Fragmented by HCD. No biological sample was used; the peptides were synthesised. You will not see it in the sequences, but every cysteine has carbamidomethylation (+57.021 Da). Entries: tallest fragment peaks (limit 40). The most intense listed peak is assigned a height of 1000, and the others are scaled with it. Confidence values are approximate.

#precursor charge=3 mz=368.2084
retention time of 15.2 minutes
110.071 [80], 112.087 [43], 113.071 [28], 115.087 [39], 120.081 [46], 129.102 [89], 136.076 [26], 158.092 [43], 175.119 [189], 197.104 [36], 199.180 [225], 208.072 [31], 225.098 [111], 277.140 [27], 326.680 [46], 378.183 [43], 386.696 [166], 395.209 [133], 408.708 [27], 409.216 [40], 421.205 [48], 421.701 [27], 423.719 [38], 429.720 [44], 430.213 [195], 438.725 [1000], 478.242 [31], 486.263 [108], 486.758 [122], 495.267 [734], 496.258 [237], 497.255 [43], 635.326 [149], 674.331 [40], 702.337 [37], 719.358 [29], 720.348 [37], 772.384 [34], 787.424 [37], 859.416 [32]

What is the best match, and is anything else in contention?
* LLSHRSSFR (confidence 99%)

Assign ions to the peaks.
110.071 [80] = Imm-H, 112.087 [43] = Imm-R-NH3, 113.071 [28] = unknown, 115.087 [39] = unknown, 120.081 [46] = Imm-F, 129.102 [89] = unknown, 136.076 [26] = unknown, 158.092 [43] = y1-NH3+, 175.119 [189] = y1+, 197.104 [36] = int(SH-CO), 199.180 [225] = a2+, 208.072 [31] = unknown, 225.098 [111] = int(SH), 277.140 [27] = unknown, 326.680 [46] = y5++, 378.183 [43] = unknown, 386.696 [166] = y6-NH3++, 395.209 [133] = y6++, 408.708 [27] = unknown, 409.216 [40] = y3+, 421.205 [48] = unknown, 421.701 [27] = unknown, 423.719 [38] = unknown, 429.720 [44] = y7-H2O++, 430.213 [195] = y7-NH3++, 438.725 [1000] = y7++, 478.242 [31] = y4-H2O+, 486.263 [108] = y8-H2O++, 486.758 [122] = y8-NH3++, 495.267 [734] = y8++, 496.258 [237] = unknown, 497.255 [43] = unknown, 635.326 [149] = y5-NH3+, 674.331 [40] = unknown, 702.337 [37] = unknown, 719.358 [29] = unknown, 720.348 [37] = unknown, 772.384 [34] = y6-NH3+, 787.424 [37] = unknown, 859.416 [32] = y7-NH3+